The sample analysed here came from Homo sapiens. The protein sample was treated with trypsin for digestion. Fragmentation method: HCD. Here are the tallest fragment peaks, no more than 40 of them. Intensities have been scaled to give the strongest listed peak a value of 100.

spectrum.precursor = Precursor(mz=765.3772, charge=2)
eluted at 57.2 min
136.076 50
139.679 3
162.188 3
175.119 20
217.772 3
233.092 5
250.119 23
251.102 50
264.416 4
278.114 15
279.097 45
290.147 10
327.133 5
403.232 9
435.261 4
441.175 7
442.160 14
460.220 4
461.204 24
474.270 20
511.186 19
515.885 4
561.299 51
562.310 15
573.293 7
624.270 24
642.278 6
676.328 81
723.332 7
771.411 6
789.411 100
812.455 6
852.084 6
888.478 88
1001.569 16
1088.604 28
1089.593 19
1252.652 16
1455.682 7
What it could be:
* N(+0.98)YYSLVLDSALDR (0.99)
Chemical formula: C68H104N16O24
Precursor mass error: -0.7 ppm
Matched intensity: 79%
Bond coverage: 11 of 12
Fragment ions: {"789.41": "y7", "888.48": "y8", "676.33": "y6", "561.30": "y5", "136.08": "imm. Y", "251.10": "a2", "279.10": "b2", "1088.60": "y10", "624.27": "b5-H2O", "175.12": "y1", "474.27": "y4", "511.19": "b4-H2O", "1001.57": "y9", "442.16": "b3", "290.15": "y2", "403.23": "y3", "723.33": "b6-H2O", "642.28": "b5", "771.41": "y7-H2O", "327.13": "YY internal"}